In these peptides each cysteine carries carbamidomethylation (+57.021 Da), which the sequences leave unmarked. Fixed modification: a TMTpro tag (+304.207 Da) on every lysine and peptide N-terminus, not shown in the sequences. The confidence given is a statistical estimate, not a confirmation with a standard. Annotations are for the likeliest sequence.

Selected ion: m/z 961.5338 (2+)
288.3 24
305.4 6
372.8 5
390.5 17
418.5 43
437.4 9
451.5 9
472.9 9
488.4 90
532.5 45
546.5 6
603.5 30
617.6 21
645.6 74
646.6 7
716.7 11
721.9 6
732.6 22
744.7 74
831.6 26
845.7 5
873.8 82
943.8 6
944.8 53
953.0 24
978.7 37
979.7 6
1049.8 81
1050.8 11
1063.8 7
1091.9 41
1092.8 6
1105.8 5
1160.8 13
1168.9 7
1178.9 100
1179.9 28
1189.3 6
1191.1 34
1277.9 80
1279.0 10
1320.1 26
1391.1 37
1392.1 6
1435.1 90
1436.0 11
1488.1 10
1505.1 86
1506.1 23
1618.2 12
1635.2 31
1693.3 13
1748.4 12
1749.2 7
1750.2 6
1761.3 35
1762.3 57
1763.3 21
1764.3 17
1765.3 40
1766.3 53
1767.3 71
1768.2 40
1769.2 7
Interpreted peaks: y2 (288.3), a1 (390.5), b1 (418.5), y4 (488.4), b2 (532.5), y5 (603.5), a3 (617.6), b3 (645.6), b3 isotope (646.6), a4 (716.7), y6 (732.6), b4 (744.7), y7 (831.6), a5 (845.7), b5 (873.8), b6 (944.8), y8 (978.7), y8 isotope (979.7), y9 (1049.8), y9 isotope (1050.8), a7 (1063.8), b7 (1091.9), b7 isotope (1092.8), y10-18 (1160.8), y10 (1178.9), y10 isotope (1179.9), b8 (1191.1), y11 (1277.9), y11 isotope (1279.0), b9 (1320.1), y12 (1391.1), y12 isotope (1392.1), b10 (1435.1), b10 isotope (1436.0), b11-18 or y13-17 (1488.1), y13 (1505.1), b12-17 (1618.2), b12 (1635.2), b13 (1748.4), b13 isotope (1749.2)
Peptide matches:
  LNLVEAFVEDAELR	99%
Modified residues: only the fixed ones; Intensity explained: 74%; Backbone bonds with an ion: 12 of 13; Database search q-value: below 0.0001; Protein: DNA mismatch repair protein Msh2 (MSH2, P43246); Organism: Homo sapiens; Neutral mass: 1921.053 Da; Order taken from the database: A11-E12

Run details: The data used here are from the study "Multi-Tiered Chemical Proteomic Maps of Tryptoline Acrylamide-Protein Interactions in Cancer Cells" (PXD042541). This sample is of Homo sapiens origin. Recorded for this sample: strain: Ramos; material: cells. The proteins were cleaved with trypsin. These are CID spectra. Fragments were measured at unit resolution, so match them within 0.5 m/z.